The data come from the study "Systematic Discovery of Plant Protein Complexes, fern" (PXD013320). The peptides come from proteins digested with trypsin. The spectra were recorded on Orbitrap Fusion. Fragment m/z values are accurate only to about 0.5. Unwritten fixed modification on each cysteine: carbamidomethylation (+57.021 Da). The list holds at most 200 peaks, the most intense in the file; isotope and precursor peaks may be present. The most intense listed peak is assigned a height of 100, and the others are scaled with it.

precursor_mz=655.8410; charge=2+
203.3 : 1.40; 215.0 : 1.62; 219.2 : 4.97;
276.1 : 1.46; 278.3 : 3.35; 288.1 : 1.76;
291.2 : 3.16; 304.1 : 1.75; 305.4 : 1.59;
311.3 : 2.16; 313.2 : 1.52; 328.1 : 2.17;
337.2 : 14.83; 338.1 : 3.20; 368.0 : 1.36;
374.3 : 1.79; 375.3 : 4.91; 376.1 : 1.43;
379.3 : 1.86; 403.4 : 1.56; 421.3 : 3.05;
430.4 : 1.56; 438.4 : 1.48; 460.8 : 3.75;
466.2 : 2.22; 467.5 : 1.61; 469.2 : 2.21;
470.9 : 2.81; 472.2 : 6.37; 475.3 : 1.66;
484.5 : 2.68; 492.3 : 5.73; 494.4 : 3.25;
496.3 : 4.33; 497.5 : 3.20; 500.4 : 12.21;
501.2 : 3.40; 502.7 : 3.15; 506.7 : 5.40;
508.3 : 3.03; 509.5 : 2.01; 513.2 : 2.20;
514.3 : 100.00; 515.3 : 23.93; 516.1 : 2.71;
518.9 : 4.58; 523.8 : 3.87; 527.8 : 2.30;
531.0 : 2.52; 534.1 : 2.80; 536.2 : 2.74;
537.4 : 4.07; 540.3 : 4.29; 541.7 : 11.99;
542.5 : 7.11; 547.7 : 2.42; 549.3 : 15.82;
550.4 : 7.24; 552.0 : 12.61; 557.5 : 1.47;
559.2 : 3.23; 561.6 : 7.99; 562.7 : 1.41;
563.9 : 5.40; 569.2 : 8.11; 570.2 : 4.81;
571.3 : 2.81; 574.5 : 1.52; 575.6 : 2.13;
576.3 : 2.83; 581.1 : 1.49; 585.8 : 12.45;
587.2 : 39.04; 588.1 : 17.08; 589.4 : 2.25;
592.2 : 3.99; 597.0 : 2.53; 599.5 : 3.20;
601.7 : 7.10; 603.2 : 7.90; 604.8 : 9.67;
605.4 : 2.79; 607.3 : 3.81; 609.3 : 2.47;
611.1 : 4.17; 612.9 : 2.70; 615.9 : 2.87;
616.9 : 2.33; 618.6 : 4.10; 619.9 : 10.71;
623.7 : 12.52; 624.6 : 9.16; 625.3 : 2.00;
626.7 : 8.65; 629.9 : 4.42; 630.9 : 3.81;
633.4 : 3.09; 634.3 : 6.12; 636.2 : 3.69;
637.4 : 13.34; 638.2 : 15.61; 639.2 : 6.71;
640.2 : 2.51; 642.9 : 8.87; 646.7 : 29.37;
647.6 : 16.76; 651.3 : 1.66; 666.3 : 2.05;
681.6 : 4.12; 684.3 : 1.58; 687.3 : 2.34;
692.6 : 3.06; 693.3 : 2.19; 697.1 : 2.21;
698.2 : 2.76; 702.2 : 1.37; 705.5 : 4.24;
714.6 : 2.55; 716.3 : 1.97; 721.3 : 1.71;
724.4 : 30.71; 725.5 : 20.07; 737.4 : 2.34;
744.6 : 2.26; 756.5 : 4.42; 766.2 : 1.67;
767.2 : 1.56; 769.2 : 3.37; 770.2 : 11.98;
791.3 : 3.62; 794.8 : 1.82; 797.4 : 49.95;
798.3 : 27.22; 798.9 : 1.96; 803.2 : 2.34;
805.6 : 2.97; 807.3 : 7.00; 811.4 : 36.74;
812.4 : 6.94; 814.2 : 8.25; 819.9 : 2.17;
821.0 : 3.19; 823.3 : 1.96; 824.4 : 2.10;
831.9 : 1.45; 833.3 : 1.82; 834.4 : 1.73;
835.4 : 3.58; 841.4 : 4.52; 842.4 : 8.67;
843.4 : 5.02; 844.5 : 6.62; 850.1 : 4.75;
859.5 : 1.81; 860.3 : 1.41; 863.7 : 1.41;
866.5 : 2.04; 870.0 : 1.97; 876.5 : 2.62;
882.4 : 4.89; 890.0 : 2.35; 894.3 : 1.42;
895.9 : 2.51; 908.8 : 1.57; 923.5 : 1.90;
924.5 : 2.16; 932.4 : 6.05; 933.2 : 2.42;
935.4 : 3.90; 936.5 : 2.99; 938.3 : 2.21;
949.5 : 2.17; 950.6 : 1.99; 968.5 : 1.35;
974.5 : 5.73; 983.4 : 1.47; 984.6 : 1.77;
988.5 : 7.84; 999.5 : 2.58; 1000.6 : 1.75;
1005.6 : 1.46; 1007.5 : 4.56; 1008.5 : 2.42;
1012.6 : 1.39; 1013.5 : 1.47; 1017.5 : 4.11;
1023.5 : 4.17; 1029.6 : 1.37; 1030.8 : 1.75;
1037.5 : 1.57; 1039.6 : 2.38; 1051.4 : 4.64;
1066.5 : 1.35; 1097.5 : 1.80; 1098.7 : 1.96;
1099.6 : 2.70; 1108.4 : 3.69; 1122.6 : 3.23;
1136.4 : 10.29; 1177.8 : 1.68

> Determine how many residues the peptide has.
Its length is 11 residues.

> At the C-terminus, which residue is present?
R = arginine.

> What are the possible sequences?
  (pyro)-QPQYSPIPIER - high

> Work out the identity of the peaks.
337.2 → b3+
472.2 → a4+
500.4 → b4+
514.3 → y4+
515.3 → y4+ iso1
552.0 → y9++
569.2 → b5-H2O+
587.2 → b5+
588.1 → b5+ iso1
646.7 → precursor-H2O++
666.3 → b6-H2O+
724.4 → y6+
797.4 → b7+
798.3 → b7+ iso1
811.4 → y7+
812.4 → y7+ iso1
974.5 → y8+
1007.5 → b9+
1008.5 → b9+ iso1
1136.4 → b10+

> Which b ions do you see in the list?
b3, b4, b5, b7, b9 and b10.

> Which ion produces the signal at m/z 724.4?
The identity of the m/z 724.4 peak is y6+: the last 6 residues (PIPIER), charge 1+.